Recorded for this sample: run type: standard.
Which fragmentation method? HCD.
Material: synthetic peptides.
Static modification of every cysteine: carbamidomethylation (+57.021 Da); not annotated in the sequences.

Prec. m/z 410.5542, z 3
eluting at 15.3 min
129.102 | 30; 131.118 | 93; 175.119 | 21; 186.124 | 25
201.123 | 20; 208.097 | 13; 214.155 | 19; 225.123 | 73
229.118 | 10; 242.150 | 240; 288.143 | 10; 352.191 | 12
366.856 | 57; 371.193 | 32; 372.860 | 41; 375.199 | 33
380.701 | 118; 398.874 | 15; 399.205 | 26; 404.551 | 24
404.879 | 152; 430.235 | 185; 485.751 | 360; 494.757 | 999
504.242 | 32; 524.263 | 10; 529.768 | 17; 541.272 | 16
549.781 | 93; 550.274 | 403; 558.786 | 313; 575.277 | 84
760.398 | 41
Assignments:
ion	m/z
y1	175.119
y3	375.199
y4	504.242
y5	575.277
y5^2	288.143
y6^2	352.191
y7	760.398
y7^2	380.701
y8^2	430.235
y9^2	494.757
y10^2	558.786
y10^3	372.860
b2	242.150
b3	371.193
y9-H2O^2	485.751
y10-H2O^2	549.781
y10-NH3^2	550.274
b2-NH3	225.123
a2	214.155
precursor-H2O^3	404.551
precursor-NH3^3	404.879
internal-GK	186.124
internal-EV-CO	201.123
internal-EV	229.118
Candidate: LQEVGKAEAER, high, 99%
Modifications: none | Formula: C51H88N16O19 | Explained intensity: 92% | Order not fixed by the main ion series: A9-E10